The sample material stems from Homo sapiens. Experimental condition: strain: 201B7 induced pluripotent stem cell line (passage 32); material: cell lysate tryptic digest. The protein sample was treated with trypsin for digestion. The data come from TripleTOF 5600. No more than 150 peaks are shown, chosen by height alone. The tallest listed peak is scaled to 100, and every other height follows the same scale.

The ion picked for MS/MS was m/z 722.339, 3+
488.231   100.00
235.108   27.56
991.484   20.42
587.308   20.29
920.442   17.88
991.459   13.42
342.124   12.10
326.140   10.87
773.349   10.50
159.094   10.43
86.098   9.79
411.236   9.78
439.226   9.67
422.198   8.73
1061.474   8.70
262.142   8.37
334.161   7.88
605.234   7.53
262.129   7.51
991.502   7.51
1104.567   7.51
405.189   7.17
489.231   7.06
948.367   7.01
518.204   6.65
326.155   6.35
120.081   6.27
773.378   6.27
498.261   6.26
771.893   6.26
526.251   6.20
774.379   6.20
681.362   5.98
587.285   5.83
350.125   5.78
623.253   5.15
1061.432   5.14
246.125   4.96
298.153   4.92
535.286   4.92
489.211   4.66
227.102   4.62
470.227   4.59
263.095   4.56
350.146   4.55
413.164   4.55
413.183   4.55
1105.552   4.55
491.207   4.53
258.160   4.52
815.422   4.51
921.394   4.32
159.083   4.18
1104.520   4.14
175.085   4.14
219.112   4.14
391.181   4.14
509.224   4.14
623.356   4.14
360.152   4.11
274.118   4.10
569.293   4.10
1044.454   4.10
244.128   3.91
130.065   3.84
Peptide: DFSWSPGGNIIAFWVPEDK
Probability correct: 99%
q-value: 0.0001
Precursor neutral mass: 2163.995 Da
Stretches of unproven order: D1-W4, P6-N9, D18-K19
Assigned peaks: 86.098 imm. L/I, 120.081 imm. F, 159.094 imm. W, 219.112 int(AF), 227.102 int(PE), 235.108 a2+, 244.128 y2-H2O+, 262.142 y2+, 274.118 int(SW), 391.181 y3+, 405.189 int(AFW), 439.226 int(PGGNI), 470.227 y4-H2O+, 488.231 y4+, 489.231 y4+ 13C, 518.204 b4-H2O+, 569.293 y5-H2O+, 587.308 y5+, 605.234 b5-H2O+, 623.253 b5+, 771.893 y14++, 773.378 y6+, 774.379 y6+ 13C, 815.422 y15++, 920.442 y7+, 948.367 b9+, 991.484 y8+, 1044.454 b10-NH3+, 1061.474 b10+, 1104.567 y9+